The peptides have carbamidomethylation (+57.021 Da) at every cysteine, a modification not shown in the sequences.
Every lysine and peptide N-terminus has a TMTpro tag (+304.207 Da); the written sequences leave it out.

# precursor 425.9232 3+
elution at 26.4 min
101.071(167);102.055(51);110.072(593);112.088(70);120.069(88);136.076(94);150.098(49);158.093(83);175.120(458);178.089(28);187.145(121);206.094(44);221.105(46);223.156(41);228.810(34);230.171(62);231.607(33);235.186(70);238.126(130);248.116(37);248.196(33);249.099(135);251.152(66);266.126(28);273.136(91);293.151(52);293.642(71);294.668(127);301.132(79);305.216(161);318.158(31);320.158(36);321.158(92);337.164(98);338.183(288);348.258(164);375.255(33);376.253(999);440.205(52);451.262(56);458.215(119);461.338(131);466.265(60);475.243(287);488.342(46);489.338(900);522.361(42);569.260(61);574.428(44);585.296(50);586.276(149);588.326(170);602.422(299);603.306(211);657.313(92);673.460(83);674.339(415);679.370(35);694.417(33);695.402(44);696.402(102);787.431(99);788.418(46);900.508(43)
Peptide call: ALLAQHYR
Assignment confidence: near certain
Modified residues: only the fixed ones
Formula: C52[13C]7H95N15[15N]2O14
Mass error: +4.5 ppm
Share of listed intensity explained: 77%
Backbone bonds with an ion: 7 of 7
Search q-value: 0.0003
Source protein: UDP-N-acetylhexosamine pyrophosphorylase-like protein 1 (Uap1l1, Q3TW96)
Protein positions: 426-433
Protein's organism: Mus musculus
Precursor neutral mass: 1274.748 Da
Stretches of unproven order: none
Interpreted peaks:
y(1) 175.120
y(2) 338.183
y(3) 475.243
y(3)++ 238.126
y(4) 603.306
y(5) 674.339
y(6) 787.431
y(7) 900.508
b(1) 376.253
b(2) 489.338
b(3) 602.422
b(4) 673.460
y(1)-NH3 158.093
y(2)-NH3 321.158
y(3)-NH3 458.215
y(4)-H2O 585.296
y(4)-NH3 586.276
y(4)-NH3++ 293.642
y(5)-NH3 657.313
a(1) 348.258
a(2) 461.338
a(3) 574.428
QH internal 266.126
HY-CO internal 273.136
HY internal 301.132
AQH internal 337.164
imm(Q) 101.071
imm(H) 110.072
imm(R-NH3) 112.088
imm(Y) 136.076
tag ion 305.216

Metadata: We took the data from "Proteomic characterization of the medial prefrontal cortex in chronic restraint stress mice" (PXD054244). The sample was prepared from Mus musculus. Recorded for this sample: material: medial prefrontal cortex. Digest: trypsin. Instrument for these spectra: Orbitrap Fusion Lumos.